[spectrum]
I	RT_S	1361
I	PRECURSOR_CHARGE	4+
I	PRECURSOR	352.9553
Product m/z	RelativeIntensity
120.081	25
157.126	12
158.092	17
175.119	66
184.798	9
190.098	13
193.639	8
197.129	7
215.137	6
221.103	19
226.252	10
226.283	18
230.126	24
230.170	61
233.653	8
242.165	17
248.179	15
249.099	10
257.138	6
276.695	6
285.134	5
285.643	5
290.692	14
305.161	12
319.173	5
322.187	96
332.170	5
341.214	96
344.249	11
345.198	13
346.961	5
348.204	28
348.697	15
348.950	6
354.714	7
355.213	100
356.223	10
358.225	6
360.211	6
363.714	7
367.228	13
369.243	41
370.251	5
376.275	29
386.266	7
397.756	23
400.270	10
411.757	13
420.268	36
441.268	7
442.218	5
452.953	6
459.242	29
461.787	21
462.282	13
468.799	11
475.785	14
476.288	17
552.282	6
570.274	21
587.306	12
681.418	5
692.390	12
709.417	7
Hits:
  (tmt)-RPPEIQHFR (confidence 0.99)
Error: -1.2 ppm
Share of listed intensity explained: 52%
Protein: Histone-lysine N-methyltransferase EHMT2 (EHMT2, Q96KQ7)
Residues: 201-209
Species: Homo sapiens
Peak annotations:
| m/z | ion |
|---|---|
| 175.119 | y1 +R |
| 322.187 | y2 +F |
| 459.242 | y3 +H |
| 230.126 | y3(2+) |
| 587.306 | y4 +Q |
| 386.266 | b1 +(tmt)-R |
| 193.639 | b1(2+) |
| 242.165 | b2(2+) +P |
| 290.692 | b3(2+) +P |
| 709.417 | b4 +E |
| 355.213 | b4(2+) |
| 411.757 | b5(2+) +I |
| 475.785 | b6(2+) +Q |
| 158.092 | y1-NH3 |
| 305.161 | y2-NH3 |
| 442.218 | y3-NH3 |
| 570.274 | y4-NH3 |
| 285.643 | y4-NH3(2+) |
| 233.653 | b2-NH3(2+) |
| 692.390 | b4-NH3 |
| 348.697 | prec-NH3(4+) |
| 257.138 | internal HF-CO |
| 285.134 | internal HF |
| 120.081 | immonium F |
| 230.170 | whole tag |
| 348.950 | prec-NH3(4+) isotope |

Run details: Derived from Homo sapiens. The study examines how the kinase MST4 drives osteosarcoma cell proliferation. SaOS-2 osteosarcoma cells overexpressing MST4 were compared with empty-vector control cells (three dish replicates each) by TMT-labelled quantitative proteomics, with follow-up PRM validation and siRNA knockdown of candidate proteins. Cell pellets lysed in SDT buffer, FASP trypsin digestion, TMT 6-plex labelling, high-pH reverse-phase fractionation, nanoLC C18 separation, Orbitrap data-dependent top10 HCD acquisition in positive mode. Experimental condition: strain: SaOS-2; material: osteosarcoma cells; tmt mix: MST4 overexpression and empty vector control, three replicates each. The peptides result from digestion with trypsin. Mass spectrometer Orbitrap Fusion, fragmentation HCD.